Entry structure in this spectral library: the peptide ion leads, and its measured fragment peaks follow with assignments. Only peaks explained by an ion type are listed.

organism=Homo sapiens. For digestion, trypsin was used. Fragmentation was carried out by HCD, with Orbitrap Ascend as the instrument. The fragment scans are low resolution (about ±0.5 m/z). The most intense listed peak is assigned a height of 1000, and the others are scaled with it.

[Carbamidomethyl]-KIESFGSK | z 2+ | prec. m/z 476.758
[
120.1 / 106 [Imm-F],
129.1 / 195 [y1-H2O],
147.1 / 104 [y1],
186.1 / 313 [b1],
234.1 / 99 [y2],
271.2 / 75 [a2],
282.2 / 92 [b2-NH3],
291.1 / 215 [y3],
299.1 / 83 [b2],
438.3 / 190 [y4],
467.9 / 307 [parent-H2O^2+],
507.3 / 99 [y5-H2O],
525.3 / 291 [y5],
636.3 / 163 [y6-H2O],
654.4 / 811 [y6],
702.5 / 191 [b6-NH3],
749.4 / 81 [y7-H2O],
767.5 / 1000 [y7],
789.5 / 165 [b7-NH3]
]
Chance of being right: 85%

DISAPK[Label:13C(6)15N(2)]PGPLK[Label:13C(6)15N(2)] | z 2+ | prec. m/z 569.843
[
155.1 / 121 [y1],
201.1 / 1000 [a2],
229.1 / 176 [b2],
298.1 / 250 [b3-H2O],
316.1 / 129 [b3],
365.2 / 147 [y3],
376.7 / 105 [y7^2+],
455.8 / 222 [y9^2+],
519.3 / 659 [y5],
752.6 / 814 [y7],
910.6 / 854 [y9]
]
Chance of being right: 99%

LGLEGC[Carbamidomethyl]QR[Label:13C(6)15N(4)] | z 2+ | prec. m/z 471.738
[
143.1 / 224 [a2],
171.1 / 235 [b2],
185.1 / 143 [y1],
284.2 / 136 [b3],
462.6 / 105 [parent-H2O^2+],
530.2 / 568 [y4],
659.3 / 583 [y5],
772.5 / 516 [y6],
829.5 / 1000 [y7]
]
Chance of being right: 99%

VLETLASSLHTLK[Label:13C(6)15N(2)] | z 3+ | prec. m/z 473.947
[
137.1 / 188 [y1-H2O],
155.2 / 150 [y1],
185.2 / 1000 [a2 or y3^2+],
213.1 / 436 [b2],
397.2 / 119 [y7^2+],
506.4 / 228 [y4],
604.4 / 115 [y11^2+],
706.5 / 185 [y6],
793.5 / 435 [y7],
864.6 / 642 [y8],
977.7 / 177 [y9]
]
Chance of being right: 99%

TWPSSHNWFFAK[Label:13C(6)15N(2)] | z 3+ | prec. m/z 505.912
[
137.1 / 281 [y1-H2O],
155.1 / 180 [y1],
159.1 / 706 [Imm-W],
187.1 / 577 [y3^2+],
226.1 / 225 [y2],
260.1 / 778 [a2],
288.1 / 262 [b2],
373.2 / 149 [y3],
479.3 / 282 [y7^2+],
520.2 / 152 [y4],
522.8 / 294 [y8^2+],
566.3 / 490 [y9^2+],
614.7 / 1000 [y10^2+],
706.4 / 133 [y5],
820.5 / 325 [y6],
1044.5 / 199 [y8],
1131.5 / 199 [y9]
]
Chance of being right: 99%